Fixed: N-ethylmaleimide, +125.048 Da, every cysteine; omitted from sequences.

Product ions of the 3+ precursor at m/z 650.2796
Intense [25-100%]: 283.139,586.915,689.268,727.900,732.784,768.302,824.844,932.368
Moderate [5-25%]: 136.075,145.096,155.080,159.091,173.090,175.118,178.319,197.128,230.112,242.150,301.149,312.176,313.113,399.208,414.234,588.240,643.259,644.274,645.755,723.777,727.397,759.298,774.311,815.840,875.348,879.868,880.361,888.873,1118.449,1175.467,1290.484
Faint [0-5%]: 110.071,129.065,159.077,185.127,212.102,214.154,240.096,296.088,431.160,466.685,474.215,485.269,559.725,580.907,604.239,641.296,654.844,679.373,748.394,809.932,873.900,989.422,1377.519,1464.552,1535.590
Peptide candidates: {"ATQLASSDGWGTM(ox)CSHR": "99%"}
Mods: oxidation on M13; Calculated mass: 1947.8203 Da; Precursor mass error: -1.7 ppm; Matched intensity: 78%; Cleavages seen: 14 of 16
Peaks accounted for: 110.071 = immonium H | 145.096 = a2 | 155.080 = b2-18 | 159.077 = internal AS | 159.091 = immonium W | 173.090 = b2 | 175.118 = y1 | 185.127 = internal LA | 212.102 = internal TQ-18 | 214.154 = internal QL-28 | 230.112 = internal TQ | 242.150 = internal QL | 283.139 = b3-18 | 301.149 = b3 | 312.176 = y2 | 399.208 = y3 | 414.234 = b4 | 466.685 = y7^2 | 485.269 = b5 | 559.725 = y8^2 | 588.240 = y9^2 | 644.274 = prec-18^3 | 645.755 = y10^2 | 689.268 = y11^2 | 723.777 = y12-18^2 | 732.784 = y12^2 | 759.298 = y13-18^2 | 768.302 = y13^2 | 774.311 = y5 | 815.840 = y14-18^2 | 824.844 = y14^2 | 875.348 = y6 | 879.868 = y15-18^2 | 880.361 = y15-17^2 | 888.873 = y15^2 | 932.368 = y7 | 1118.449 = y8 | 1175.467 = y9 | 1290.484 = y10 | 1377.519 = y11 | 1464.552 = y12 | 1535.590 = y13

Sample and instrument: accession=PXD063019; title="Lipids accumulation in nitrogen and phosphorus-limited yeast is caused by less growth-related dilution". The study's record names Yarrowia lipolytica and Rhodotorula toruloides. Conditions of this sample: strain: IFO0880; material: cells; method: label-free data-dependent acquisition, Orbitrap Fusion Lumos. Peptides were generated by digestion with trypsin. Peptide fragmentation: HCD.